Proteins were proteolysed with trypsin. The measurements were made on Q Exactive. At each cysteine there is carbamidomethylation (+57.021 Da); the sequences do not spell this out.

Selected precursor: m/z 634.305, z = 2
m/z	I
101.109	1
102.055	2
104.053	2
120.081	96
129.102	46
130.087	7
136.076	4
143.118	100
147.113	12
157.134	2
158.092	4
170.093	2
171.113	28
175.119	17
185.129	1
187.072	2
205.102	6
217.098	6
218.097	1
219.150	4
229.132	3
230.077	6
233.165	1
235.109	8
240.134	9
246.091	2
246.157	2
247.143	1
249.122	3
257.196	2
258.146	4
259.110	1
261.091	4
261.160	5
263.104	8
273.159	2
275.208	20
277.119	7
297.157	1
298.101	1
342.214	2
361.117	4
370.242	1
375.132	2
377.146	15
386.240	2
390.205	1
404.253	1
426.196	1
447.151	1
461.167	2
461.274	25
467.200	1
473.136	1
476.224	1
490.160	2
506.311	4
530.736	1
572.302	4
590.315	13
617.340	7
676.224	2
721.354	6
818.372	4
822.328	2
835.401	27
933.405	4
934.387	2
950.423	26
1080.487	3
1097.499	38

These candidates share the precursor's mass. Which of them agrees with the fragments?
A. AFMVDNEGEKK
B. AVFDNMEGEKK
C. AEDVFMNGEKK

AVFDNMEGEKK, candidate B.

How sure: 99%
Peak annotations:
143.12: a2
120.08: immonium F
129.10: y1-H2O
1097.50: y9
171.11: b2
835.40: y7
950.42: y8
461.27: y4
275.21: y2
377.15: internal FDN
590.32: y5
147.11: y1
240.13: internal EK-H2O
263.10: internal FD
235.11: internal FD-CO
130.09: y1-NH3
230.08: internal DN
721.35: y6
361.12: internal DNM
219.15: internal VF-CO
258.15: internal EK
818.37: y7-NH3
261.09: internal ME
572.30: y5-H2O
933.41: y8-NH3
1080.49: y9-NH3
386.24: y3-H2O
246.09: internal NM
257.20: y2-H2O
375.13: internal NME
104.05: immonium M
490.16: internal DNME
187.07: internal EG
102.06: immonium E
218.10: internal NM-CO
247.14: internal VF
467.20: y8-NH3++
101.11: immonium K
404.25: y3